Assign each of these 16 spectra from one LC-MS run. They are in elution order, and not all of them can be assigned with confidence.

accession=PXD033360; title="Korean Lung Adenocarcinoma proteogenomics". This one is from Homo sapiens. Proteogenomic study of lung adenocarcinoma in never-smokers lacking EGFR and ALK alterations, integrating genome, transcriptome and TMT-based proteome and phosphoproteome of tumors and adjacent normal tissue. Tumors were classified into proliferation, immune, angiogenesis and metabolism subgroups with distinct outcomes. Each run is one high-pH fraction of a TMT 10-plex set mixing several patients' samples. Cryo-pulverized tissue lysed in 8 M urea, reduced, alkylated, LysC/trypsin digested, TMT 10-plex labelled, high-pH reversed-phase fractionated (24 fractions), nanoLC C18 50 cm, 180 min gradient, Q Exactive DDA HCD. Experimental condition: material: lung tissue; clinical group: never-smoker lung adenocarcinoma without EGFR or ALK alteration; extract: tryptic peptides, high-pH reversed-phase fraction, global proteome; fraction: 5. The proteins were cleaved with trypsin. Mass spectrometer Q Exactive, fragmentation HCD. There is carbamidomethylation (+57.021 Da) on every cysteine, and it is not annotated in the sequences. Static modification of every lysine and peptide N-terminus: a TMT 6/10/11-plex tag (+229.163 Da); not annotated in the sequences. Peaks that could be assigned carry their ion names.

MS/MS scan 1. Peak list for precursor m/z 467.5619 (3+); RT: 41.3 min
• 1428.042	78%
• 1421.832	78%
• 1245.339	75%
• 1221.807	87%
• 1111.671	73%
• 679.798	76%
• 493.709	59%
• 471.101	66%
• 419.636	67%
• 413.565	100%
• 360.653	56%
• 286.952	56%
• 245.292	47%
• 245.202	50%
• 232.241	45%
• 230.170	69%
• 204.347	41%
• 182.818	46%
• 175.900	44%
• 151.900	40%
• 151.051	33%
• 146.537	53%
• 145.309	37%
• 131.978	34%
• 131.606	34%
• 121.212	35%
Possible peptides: not identified
Precursor neutral mass: 1399.664 Da

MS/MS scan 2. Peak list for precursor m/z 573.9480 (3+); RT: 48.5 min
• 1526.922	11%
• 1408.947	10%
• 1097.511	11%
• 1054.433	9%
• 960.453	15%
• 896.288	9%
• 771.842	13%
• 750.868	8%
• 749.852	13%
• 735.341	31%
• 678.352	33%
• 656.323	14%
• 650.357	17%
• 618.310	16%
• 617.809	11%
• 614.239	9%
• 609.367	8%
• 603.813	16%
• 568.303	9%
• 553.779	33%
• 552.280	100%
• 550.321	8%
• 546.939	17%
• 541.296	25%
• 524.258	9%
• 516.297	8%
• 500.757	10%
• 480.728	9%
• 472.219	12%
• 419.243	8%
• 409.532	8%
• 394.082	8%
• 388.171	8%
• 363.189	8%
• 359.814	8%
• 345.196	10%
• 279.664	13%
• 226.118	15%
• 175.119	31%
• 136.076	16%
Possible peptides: no peptide assigned
Precursor neutral mass: 1718.822 Da

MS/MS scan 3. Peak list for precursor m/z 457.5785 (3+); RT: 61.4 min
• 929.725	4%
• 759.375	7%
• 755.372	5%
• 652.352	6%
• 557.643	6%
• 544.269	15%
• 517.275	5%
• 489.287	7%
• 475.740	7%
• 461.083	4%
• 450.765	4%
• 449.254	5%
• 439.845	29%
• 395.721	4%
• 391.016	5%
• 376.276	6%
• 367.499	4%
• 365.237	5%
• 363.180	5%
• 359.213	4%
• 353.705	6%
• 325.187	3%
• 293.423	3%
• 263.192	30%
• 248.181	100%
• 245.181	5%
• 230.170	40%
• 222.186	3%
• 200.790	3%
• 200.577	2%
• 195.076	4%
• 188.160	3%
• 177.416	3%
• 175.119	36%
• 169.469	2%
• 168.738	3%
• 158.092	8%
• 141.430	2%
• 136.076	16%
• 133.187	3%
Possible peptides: not identified
Precursor neutral mass: 1369.714 Da

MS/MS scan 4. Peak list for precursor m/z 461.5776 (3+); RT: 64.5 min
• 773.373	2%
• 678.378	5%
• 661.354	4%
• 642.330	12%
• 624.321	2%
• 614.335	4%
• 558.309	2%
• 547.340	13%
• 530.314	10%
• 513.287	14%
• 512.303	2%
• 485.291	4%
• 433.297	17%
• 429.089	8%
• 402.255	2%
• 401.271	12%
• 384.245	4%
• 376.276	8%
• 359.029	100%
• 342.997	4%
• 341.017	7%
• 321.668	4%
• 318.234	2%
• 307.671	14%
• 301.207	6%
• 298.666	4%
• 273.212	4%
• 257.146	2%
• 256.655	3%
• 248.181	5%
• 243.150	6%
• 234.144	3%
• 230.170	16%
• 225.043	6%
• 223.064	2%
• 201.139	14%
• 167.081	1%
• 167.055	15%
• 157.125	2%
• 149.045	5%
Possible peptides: not identified
Precursor neutral mass: 1381.711 Da

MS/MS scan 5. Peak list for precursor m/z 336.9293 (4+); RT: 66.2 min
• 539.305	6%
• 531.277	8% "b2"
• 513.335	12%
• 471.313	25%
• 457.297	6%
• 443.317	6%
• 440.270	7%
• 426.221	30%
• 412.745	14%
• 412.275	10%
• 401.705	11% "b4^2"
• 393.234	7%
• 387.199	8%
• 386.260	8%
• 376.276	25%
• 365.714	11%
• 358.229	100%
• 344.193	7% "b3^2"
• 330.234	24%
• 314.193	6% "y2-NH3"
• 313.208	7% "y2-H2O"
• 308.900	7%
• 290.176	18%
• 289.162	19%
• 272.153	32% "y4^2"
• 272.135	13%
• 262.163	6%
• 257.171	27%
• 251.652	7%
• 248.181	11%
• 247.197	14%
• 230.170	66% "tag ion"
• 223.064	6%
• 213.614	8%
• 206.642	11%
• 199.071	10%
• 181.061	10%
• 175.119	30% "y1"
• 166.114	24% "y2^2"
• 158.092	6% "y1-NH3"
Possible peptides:
#1 WDRDPDRR, 85%
Modifications: only the fixed ones | Cleavages seen: 5 of 7 | Precursor neutral mass: 1343.688 Da

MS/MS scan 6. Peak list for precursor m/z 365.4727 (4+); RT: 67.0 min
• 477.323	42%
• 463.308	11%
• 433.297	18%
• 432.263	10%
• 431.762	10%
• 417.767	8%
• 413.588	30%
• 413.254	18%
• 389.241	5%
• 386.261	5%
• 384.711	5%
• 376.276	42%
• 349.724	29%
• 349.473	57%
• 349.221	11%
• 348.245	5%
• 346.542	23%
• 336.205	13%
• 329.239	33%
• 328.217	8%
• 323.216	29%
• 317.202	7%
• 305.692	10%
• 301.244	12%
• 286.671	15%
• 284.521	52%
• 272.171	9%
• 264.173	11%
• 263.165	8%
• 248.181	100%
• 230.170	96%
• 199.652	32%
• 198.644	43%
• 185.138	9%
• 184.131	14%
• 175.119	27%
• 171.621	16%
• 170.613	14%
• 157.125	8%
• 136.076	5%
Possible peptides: no peptide assigned
Precursor neutral mass: 1457.862 Da

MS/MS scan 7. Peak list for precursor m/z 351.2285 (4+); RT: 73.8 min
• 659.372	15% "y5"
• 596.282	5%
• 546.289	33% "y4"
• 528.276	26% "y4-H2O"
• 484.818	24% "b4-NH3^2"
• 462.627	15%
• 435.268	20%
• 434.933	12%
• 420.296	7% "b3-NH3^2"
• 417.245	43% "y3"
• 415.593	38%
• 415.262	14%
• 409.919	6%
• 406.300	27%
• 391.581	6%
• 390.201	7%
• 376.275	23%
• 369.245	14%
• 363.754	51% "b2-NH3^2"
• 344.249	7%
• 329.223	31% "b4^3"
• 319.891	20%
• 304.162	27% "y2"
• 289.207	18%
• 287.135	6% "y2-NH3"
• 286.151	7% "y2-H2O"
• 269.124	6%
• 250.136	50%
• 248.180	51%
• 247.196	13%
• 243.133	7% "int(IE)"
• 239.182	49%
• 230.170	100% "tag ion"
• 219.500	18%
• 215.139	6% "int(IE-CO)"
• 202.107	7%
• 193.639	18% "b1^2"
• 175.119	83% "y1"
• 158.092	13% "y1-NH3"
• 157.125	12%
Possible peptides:
#1 RKIEIER, 90%
#2 RKLELER, 5%
These differ only by I and L, which have the same mass.
Modifications: only the fixed ones | Cleavages seen: 6 of 6 | Precursor neutral mass: 1400.885 Da

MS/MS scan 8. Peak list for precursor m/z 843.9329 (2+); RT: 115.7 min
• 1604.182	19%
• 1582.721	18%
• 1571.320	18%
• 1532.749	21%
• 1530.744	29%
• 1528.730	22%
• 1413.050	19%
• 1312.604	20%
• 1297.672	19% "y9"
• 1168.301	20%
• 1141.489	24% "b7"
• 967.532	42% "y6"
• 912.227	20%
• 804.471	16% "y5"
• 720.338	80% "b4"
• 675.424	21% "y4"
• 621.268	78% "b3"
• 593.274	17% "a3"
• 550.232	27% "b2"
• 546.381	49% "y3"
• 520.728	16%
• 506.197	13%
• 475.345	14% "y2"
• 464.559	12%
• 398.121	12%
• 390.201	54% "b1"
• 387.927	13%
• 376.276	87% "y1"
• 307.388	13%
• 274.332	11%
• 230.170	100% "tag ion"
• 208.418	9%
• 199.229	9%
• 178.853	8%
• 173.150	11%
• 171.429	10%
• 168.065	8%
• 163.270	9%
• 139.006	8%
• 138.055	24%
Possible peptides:
#1 CCAVYEEAVK, 99%
Modifications: only the fixed ones | Cleavages seen: 9 of 9 | Precursor neutral mass: 1685.851 Da

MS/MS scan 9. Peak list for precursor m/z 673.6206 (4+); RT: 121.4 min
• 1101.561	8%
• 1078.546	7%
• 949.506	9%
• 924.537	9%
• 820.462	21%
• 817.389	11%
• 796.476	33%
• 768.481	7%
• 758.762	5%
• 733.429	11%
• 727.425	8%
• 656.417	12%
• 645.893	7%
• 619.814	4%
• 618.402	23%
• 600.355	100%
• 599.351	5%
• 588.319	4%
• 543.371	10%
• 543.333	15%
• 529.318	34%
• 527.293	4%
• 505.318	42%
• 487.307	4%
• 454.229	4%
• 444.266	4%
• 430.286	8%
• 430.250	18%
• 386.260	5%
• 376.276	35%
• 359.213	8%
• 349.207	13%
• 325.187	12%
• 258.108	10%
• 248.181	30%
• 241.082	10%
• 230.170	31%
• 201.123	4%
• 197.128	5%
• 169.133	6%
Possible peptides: unassigned
Precursor neutral mass: 2690.453 Da

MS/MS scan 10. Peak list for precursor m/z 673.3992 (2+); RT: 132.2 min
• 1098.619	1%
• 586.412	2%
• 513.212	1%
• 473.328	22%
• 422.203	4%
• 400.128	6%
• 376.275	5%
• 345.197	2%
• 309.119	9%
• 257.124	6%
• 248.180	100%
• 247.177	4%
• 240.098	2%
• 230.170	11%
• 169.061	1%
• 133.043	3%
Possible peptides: no peptide assigned
Precursor neutral mass: 1344.784 Da

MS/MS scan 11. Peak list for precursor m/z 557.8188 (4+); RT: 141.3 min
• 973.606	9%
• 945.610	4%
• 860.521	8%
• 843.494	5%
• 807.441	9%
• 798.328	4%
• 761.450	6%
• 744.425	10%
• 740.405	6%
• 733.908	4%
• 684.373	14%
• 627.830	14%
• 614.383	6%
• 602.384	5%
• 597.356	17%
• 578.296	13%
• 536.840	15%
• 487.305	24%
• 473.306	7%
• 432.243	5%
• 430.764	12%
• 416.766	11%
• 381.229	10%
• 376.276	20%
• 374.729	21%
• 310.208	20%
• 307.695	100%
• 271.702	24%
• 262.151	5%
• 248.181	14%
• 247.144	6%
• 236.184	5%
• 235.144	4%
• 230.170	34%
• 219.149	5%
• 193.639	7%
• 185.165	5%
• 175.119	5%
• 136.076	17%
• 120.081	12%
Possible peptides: none found
Precursor neutral mass: 2227.246 Da

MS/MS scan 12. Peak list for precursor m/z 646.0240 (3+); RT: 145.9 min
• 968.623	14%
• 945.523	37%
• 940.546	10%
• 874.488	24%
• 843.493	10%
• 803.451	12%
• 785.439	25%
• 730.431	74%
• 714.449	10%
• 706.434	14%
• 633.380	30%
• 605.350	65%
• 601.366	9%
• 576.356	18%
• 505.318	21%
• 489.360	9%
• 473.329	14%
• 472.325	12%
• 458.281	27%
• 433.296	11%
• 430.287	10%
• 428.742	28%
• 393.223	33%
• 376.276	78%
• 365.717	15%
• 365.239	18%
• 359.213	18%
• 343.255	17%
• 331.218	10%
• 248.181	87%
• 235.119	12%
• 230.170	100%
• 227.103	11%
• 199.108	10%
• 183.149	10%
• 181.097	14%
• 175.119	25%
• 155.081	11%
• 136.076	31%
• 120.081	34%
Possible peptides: unidentified
Precursor neutral mass: 1935.050 Da

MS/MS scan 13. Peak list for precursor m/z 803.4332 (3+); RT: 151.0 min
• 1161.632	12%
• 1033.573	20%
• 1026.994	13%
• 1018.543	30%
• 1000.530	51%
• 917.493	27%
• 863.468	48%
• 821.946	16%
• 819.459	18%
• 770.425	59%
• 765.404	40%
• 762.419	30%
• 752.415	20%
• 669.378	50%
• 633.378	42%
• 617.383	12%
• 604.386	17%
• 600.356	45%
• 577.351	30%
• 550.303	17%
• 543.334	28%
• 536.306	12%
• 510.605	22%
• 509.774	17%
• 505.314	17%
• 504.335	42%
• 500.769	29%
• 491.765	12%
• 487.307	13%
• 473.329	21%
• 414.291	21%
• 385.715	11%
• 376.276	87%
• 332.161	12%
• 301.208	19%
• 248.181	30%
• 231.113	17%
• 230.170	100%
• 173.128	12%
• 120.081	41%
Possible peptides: not identified
Precursor neutral mass: 2407.278 Da

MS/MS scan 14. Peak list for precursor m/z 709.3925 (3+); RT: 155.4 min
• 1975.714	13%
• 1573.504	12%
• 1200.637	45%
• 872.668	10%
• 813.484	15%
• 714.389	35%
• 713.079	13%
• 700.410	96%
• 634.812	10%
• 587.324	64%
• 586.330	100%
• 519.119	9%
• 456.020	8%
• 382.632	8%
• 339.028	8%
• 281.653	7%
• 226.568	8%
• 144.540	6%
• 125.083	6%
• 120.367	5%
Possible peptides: unidentified
Precursor neutral mass: 2125.156 Da

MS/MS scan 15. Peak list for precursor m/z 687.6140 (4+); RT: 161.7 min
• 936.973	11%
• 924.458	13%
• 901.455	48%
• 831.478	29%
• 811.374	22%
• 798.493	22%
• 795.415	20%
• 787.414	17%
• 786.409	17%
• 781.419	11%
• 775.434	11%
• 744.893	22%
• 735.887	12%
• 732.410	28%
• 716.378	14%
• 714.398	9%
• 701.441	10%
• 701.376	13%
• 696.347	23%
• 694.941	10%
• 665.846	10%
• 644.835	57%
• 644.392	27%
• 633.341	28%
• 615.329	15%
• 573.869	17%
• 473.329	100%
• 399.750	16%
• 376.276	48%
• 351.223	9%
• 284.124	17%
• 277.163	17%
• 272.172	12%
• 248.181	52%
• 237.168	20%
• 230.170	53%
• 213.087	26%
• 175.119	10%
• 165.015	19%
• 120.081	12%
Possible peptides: no reliable match
Precursor neutral mass: 2746.427 Da

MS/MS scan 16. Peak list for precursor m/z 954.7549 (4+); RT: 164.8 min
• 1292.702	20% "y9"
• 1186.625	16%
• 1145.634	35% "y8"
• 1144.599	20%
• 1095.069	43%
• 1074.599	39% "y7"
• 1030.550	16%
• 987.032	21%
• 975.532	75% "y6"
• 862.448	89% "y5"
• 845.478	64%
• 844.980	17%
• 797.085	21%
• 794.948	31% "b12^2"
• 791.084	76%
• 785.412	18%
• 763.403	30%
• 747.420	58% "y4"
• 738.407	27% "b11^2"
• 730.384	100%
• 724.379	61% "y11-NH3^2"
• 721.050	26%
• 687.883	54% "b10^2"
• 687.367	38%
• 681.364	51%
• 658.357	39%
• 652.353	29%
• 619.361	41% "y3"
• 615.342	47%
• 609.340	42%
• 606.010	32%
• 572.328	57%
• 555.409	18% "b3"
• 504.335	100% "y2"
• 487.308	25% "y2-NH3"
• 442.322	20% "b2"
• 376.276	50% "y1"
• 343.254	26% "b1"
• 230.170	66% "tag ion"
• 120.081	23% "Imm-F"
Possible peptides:
#1 IVIFTQGRDDTIM[+15.9949]ATESEVTAFAVLDQDQK, 90%
Modifications: oxidation on M13 | Cleavages seen: 15 of 29 | Precursor neutral mass: 3814.990 Da